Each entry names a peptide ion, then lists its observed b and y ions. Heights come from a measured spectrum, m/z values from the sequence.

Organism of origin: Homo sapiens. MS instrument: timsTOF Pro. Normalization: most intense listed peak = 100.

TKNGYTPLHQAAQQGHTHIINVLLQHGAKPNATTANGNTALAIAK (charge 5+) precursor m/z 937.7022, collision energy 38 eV
(230.150 94%) <b2>
(331.234 66%) <y3>
(401.214 22%) <b4>
(438.235 59%) <b8^2>
(515.355 51%) <y5>
(564.278 33%) <b5>
(687.440 58%) <y7>
(705.860 75%) <b13^2>
(769.889 56%) <b14^2>
(798.400 68%) <b15^2>
(801.483 100%) <y8>
(972.547 42%) <y10>
(1138.130 56%) <y23^2>
(1205.622 66%) <b22^2>

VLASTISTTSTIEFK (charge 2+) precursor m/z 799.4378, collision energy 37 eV
(284.197 64%) <b3>
(371.229 41%) <b4>
(423.224 78%) <y3>
(472.277 71%) <b5>
(536.308 100%) <y4>
(585.361 41%) <b6>
(637.356 56%) <y5>
(724.388 96%) <y6>
(825.435 67%) <y7>
(926.483 52%) <y8>
(1013.515 64%) <y9>
(1126.599 55%) <y10>
(1314.679 36%) <y12>

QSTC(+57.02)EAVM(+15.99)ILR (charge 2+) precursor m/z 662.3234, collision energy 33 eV
(288.203 97%) <y2>
(401.287 51%) <y3>
(548.323 74%) <y4>
(647.391 100%) <y5>
(718.428 65%) <y6>
(776.324 35%) <b7>
(847.471 36%) <y7>

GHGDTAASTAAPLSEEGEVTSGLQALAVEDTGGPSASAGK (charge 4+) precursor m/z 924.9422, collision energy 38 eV
(275.171 76%) <y3>
(362.203 54%) <y4>
(433.241 43%) <y5>
(435.191 75%) <b10^2>
(470.710 91%) <b11^2>
(519.236 67%) <b12^2>
(538.746 64%) <y12^2>
(539.221 61%) <b6>
(575.778 36%) <b13^2>
(610.258 39%) <b7>
(617.325 67%) <y7>
(619.294 50%) <b14^2>
(674.347 82%) <y8>
(680.341 39%) <y15^2>
(683.815 27%) <b15^2>
(697.290 76%) <b8>
(731.368 100%) <y9>
(748.337 44%) <b16^2>
(779.889 57%) <y17^2>
(798.338 29%) <b9>
(832.416 65%) <y10>
(836.431 83%) <y18^2>
(841.369 82%) <b18^2>
(869.375 63%) <b10>
(890.903 64%) <b19^2>
(940.412 80%) <b11>
(941.427 44%) <b20^2>
(947.443 87%) <y11>
(958.982 45%) <y21^2>
(1008.516 47%) <y22^2>
(1037.465 24%) <b12>
(1069.995 10%) <b23^2>
(1076.485 53%) <y12>
(1101.548 7%) <y24^2>
(1134.025 54%) <b24^2>
(1150.549 43%) <b13>
(1166.069 76%) <y25^2>
(1169.543 42%) <b25^2>
(1175.554 61%) <y13>
(1246.591 18%) <y14>
(1261.604 33%) <b27^2>
(1375.659 46%) <b29^2>
(1379.175 38%) <y29^2>
(1430.712 30%) <y16>

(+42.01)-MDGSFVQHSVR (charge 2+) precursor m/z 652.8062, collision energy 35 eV
(346.107 100%) <b3>
(361.219 63%) <y3>
(433.139 64%) <b4>
(498.278 43%) <y4>
(580.207 31%) <b5>
(626.337 77%) <y5>
(725.405 52%) <y6>
(872.474 38%) <y7>
(959.506 37%) <y8>
(1016.527 16%) <y9>
(1131.554 61%) <y10>

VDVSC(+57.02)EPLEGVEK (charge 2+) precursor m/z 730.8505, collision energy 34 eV
(215.103 41%) <b2>
(314.171 46%) <b3>
(401.203 26%) <b4>
(432.245 38%) <y4>
(561.234 31%) <b5>
(561.288 29%) <y5>
(674.372 10%) <y6>
(690.276 24%) <b6>
(771.425 100%) <y7>
(900.413 27%) <b8>
(900.467 38%) <y8>
(1029.456 10%) <b9>
(1060.498 43%) <y9>
(1147.530 23%) <y10>
(1185.546 32%) <b11>
(1246.598 22%) <y11>

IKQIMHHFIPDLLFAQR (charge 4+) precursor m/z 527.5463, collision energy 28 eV
(370.245 10%) <b3>
(374.215 18%) <y3>
(374.229 14%) <y6^2>
(483.329 17%) <b4>
(518.281 15%) <b8^2>
(521.283 100%) <y4>
(574.823 14%) <b9^2>
(614.369 18%) <b5>
(634.367 17%) <y5>
(680.863 20%) <b11^2>
(747.451 12%) <y6>
(751.428 13%) <b6>
(793.947 9%) <b13^2>
(862.478 13%) <y7>
(888.487 9%) <b7>
(959.531 10%) <y8>
(1035.556 6%) <b8>
(1148.640 10%) <b9>

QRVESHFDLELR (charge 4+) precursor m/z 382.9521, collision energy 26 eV
(285.167 52%) <b2>
(288.203 55%) <y2>
(384.235 28%) <b3>
(417.246 100%) <y3>
(500.236 60%) <b8^2>
(508.762 76%) <y8^2>
(513.278 79%) <b4>
(530.330 40%) <y4>
(600.310 51%) <b5>
(645.357 58%) <y5>
(737.369 46%) <b6>
(792.425 35%) <y6>

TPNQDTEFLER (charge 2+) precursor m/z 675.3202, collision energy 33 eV
(304.162 56%) <y2>
(417.246 45%) <y3>
(441.209 89%) <b4>
(556.236 96%) <b5>
(564.314 23%) <y4>
(657.284 18%) <b6>
(693.357 83%) <y5>
(794.404 50%) <y6>
(909.431 69%) <y7>
(1037.490 100%) <y8>
(1151.533 50%) <y9>